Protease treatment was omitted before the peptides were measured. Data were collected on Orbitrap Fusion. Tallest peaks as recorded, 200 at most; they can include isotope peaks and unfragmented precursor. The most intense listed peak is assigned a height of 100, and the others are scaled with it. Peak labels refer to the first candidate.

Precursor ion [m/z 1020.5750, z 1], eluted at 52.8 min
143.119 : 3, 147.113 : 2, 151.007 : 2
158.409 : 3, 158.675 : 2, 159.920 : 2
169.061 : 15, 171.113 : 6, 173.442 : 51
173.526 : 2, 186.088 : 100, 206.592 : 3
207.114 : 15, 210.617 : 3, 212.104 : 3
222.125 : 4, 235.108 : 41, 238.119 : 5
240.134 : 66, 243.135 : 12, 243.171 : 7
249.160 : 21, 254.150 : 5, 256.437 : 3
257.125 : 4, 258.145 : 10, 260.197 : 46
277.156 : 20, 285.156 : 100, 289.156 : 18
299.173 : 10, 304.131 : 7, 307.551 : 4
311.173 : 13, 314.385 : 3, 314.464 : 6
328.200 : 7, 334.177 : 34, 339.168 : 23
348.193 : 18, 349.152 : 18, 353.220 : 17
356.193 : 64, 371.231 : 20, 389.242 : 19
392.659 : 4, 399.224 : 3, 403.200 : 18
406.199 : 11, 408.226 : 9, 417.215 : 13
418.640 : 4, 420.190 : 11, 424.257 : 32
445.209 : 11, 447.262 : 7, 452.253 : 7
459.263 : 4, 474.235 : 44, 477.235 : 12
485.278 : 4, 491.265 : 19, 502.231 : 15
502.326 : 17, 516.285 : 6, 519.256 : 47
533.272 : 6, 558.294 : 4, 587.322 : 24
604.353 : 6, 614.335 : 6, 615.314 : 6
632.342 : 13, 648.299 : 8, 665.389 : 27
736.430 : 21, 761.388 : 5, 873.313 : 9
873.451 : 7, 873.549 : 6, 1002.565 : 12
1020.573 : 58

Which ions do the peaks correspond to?
260.197 y2 +KL | 389.242 y3 +E | 502.326 y4 +L | 665.389 y5 +Y | 736.430 y6 +A | 186.088 b2 +GQ | 285.156 b3 +V | 356.193 b4 +A | 519.256 b5 +Y | 632.342 b6 +L | 761.388 b7 +E | 371.231 y3-H2O | 339.168 b4-NH3 | 502.231 b5-NH3 | 614.335 b6-H2O | 615.314 b6-NH3 | 328.200 a4 | 491.265 a5 | 1002.565 precursor-H2O | 1020.573 precursor | 143.119 VA-CO internal | 171.113 VA internal | 207.114 AY-CO internal | 235.108 AY internal | 240.134 EK-H2O internal | 243.135 LE internal | 249.160 YL-CO internal | 258.145 EK internal | 277.156 YL internal | 299.173 QVA internal | 334.177 VAY internal | 348.193 AYL internal | 406.199 YLE internal | 447.262 VAYL internal | 477.235 AYLE internal

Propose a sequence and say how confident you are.
GQVAYLEKL [very strong]

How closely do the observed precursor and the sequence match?
Theoretical m/z 1020.5724; mass error +2.5 ppm.

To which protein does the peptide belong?
Unconventional myosin-Va (MYO5A, Q9Y4I1), residues 753 to 761; number of other genes with the same peptide: 2.

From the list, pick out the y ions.
y2, y3, y4, y5 and y6.

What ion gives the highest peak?
The identity of the m/z 186.088 peak is b2: the first 2 residues (GQ), charge 1+.